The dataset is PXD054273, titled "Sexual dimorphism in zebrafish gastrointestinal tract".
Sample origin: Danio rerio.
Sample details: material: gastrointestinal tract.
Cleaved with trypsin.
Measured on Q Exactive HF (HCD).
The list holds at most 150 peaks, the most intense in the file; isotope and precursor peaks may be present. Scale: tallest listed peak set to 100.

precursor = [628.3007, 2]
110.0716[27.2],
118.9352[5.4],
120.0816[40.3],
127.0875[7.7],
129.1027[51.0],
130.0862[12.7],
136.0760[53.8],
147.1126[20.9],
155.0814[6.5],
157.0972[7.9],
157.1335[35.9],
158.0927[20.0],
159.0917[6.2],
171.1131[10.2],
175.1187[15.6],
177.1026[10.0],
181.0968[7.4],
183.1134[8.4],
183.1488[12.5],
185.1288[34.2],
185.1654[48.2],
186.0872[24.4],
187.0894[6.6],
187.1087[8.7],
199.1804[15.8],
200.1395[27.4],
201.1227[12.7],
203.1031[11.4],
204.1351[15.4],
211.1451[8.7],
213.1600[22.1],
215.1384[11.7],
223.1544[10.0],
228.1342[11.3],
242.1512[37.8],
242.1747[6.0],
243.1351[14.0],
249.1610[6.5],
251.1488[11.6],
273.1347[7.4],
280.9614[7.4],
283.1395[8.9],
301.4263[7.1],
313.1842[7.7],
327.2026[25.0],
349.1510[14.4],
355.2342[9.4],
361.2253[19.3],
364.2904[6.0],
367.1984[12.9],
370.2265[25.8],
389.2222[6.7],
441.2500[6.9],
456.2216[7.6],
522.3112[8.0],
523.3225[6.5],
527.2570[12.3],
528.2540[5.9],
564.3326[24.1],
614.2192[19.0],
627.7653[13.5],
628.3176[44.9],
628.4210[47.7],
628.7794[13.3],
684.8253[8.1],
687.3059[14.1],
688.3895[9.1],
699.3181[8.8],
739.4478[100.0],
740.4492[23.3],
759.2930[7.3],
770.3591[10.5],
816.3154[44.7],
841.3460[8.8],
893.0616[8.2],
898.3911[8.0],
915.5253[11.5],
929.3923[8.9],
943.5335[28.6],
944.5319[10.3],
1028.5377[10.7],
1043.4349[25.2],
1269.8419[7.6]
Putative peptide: LVNLGC(+57.02)AMGHPS - fair
Neutral mass: 1254.587 Da
Fragment assignments: 110.0716: imm H; 185.1654: a2; 203.1031: y2; 213.1600: b2; 327.2026: b3; 527.2570: b10^2; 759.2930: y7; 816.3154: y8; 929.3923: y9; 1043.4349: y10